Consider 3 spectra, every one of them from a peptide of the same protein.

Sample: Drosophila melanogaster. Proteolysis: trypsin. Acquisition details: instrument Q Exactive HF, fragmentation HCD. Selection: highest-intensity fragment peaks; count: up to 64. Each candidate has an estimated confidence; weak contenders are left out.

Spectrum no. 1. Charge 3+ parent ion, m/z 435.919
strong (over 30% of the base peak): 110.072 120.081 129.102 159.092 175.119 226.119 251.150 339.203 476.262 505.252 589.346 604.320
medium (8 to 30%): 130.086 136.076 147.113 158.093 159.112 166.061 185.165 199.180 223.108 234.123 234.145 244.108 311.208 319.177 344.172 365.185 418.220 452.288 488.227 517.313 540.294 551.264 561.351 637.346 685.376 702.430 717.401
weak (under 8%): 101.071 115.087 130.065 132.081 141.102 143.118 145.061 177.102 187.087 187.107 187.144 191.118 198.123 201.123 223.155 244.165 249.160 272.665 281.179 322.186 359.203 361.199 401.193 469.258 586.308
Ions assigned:
ion	m/z
y4+	505.252
y5+	604.320
int PQ	226.119
int PQI	339.203
b2+	251.150
b5+	589.346
b4+	476.262
immonium W	159.092
y1+	175.119
immonium H	110.072
y3+	418.220
y1-NH3+	158.093
int PQII	452.288
a5+	561.351
int VS-CO	159.112
b6+	702.430
y6+	717.401
int GW	244.108
y2-NH3+	344.172
y4-NH3+	488.227
a2+	223.155
int SG	145.061
int PQ-CO	198.123
y6++	359.203
y2+	361.199
y5-H2O+	586.308
y3-NH3+	401.193
immonium Q	101.071
int VS	187.107
Matches:
1) LHPQIIVSGWR [0.99]

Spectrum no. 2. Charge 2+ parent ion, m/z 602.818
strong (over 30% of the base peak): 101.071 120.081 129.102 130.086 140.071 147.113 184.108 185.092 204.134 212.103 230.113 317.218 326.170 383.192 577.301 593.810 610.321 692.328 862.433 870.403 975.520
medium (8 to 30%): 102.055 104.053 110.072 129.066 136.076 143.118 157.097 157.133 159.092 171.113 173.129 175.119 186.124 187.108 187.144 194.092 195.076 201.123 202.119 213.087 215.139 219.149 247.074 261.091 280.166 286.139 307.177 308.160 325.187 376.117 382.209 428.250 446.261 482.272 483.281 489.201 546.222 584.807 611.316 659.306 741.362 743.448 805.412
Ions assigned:
ion	m/z
y2+	204.134
y8+	862.433
y1-H2O+	129.102
y6+	692.328
y3+	317.218
b2-H2O+	212.103
y9+	975.520
y5+	577.301
y1+	147.113
prec-H2O++	593.810
b4-NH3+	383.192
b8-H2O+	870.403
y1-NH3+	130.086
b6-H2O+	610.321
a1+	101.071
b2+	230.113
b3-NH3+	326.170
y7+	805.412
int DME	376.117
a2+	202.119
int LG-CO	143.118
y4+	446.261
y2-H2O+	186.124
int GLD	286.139
immonium M	104.053
int LG	171.113
b2-NH3+	213.087
immonium E	102.055
b7-H2O+	741.362
int DM	247.074
int TL-CO	187.144
b3-H2O+	325.187
y4-H2O+	428.250
b4-H2O+	382.209
int ME	261.091
int LDME	489.201
int TL	215.139
y2-NH3+	187.108
Matches:
1) QTLGLDMELGK [0.99]

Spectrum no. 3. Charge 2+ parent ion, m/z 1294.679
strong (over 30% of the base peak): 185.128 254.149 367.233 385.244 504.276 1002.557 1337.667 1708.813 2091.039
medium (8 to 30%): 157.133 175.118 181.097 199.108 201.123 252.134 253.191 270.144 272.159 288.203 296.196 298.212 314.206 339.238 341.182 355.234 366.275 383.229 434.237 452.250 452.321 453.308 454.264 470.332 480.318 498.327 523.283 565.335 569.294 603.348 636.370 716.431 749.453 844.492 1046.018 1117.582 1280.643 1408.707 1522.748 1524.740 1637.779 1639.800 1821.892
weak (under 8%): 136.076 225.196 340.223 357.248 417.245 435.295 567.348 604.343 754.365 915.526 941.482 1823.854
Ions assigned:
ion	m/z
b4-H2O+	367.233
b2+	185.128
b4+	385.244
y4+	504.276
y16+	1708.813
y12+	1337.667
y9+	1002.557
y20+	2091.039
int LPTA	383.229
y14+	1522.748
b3+	298.212
y2+	288.203
int LLS-H2O	296.196
a2+	157.133
int PTA	270.144
y15+	1637.779
b5-H2O+	480.318
y10+	1117.582
int PTA-H2O	252.134
y5+	603.348
y6+	716.431
y13+	1408.707
y20++	1046.018
y1+	175.118
y17+	1821.892
int PTAIA	454.264
int LS	201.123
a5+	470.332
int PTAIAD	569.294
y7+	844.492
y11+	1280.643
b5+	498.327
int PT-H2O	181.097
int PT	199.108
b8-H2O+	749.453
int LLS	314.206
y8+	915.526
y3+	417.245
a4+	357.248
immonium Y	136.076
Matches:
1) ALLSLPTAIADNAGYDSAQLVSELR [0.99]

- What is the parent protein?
  T-complex protein 1 subunit beta (CCT2, Q9W392).

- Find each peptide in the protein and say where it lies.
  LHPQIIVSGWR (121-131), ALLSLPTAIADNAGYDSAQLVSELR (442-466), QTLGLDMELGK (474-484).

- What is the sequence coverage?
  A total of 47 of 535 residues (9%).